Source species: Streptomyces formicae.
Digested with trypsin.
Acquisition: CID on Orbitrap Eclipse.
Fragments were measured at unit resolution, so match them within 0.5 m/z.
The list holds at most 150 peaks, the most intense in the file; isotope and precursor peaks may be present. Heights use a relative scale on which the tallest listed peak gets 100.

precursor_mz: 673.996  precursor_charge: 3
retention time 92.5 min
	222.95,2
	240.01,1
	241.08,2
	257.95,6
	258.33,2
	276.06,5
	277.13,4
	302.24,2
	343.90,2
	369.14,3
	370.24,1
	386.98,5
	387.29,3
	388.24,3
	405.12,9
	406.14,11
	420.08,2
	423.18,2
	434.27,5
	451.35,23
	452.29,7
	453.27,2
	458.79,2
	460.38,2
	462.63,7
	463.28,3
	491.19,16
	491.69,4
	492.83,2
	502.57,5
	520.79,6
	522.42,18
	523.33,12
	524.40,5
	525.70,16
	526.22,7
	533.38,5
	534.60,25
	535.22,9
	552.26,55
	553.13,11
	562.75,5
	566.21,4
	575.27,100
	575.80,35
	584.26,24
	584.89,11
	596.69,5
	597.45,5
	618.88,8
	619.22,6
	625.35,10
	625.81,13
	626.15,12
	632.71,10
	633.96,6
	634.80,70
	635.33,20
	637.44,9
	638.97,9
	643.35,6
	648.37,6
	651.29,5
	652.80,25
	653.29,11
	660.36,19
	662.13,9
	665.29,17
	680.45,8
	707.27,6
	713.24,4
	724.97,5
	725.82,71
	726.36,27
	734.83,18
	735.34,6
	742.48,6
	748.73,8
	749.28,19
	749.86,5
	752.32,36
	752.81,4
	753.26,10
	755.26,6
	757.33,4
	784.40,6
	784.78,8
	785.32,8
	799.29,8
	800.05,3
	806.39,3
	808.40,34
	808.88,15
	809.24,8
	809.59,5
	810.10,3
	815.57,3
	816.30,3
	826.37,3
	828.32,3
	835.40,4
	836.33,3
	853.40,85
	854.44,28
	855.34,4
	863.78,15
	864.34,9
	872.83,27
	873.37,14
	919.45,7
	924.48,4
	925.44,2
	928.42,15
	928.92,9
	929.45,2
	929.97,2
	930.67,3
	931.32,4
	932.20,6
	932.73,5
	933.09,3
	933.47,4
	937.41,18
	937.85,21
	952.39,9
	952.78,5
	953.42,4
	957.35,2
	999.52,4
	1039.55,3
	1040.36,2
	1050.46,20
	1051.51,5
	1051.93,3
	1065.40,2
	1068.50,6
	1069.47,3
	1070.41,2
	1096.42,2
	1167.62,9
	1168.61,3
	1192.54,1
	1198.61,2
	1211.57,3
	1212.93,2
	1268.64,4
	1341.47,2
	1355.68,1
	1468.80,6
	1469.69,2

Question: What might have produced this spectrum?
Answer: [+304.2071]-EVFEDGSVTSLFEEQ
Conf.: 99%
Alternatives: none close

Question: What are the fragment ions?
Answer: [(575.27, "b8-H2O²⁺"), (853.40, "y7"), (725.82, "b11-H2O²⁺"), (634.80, "b9²⁺"), (552.26, "y4"), (752.32, "y6"), (808.40, "b12²⁺"), (854.44, "y7 13C"), (872.83, "b13²⁺"), (584.26, "b8²⁺"), (937.85, "b14²⁺"), (1050.46, "b7-H2O"), (734.83, "b11²⁺"), (665.29, "y5"), (928.42, "b14-H2O²⁺"), (625.81, "b9-H2O²⁺"), (406.14, "a1"), (553.13, "y4 13C"), (535.22, "y4-NH3 or b7²⁺"), (1167.62, "b8"), (952.39, "y8"), (405.12, "y3"), (680.45, "b3"), (1468.80, "b11"), (1068.50, "b7"), (1051.51, "b7-H2O 13C"), (276.06, "y2"), (434.27, "b1"), (533.38, "b2"), (1268.64, "b9"), (924.48, "b5"), (1211.57, "y11"), (1039.55, "y9"), (1168.61, "b8 13C"), (1069.47, "b7 13C"), (925.44, "b5 13C"), (1096.42, "y10"), (1469.69, "b11 13C"), (1040.36, "y9 13C"), (1355.68, "b10")]

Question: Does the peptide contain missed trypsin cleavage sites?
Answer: Zero.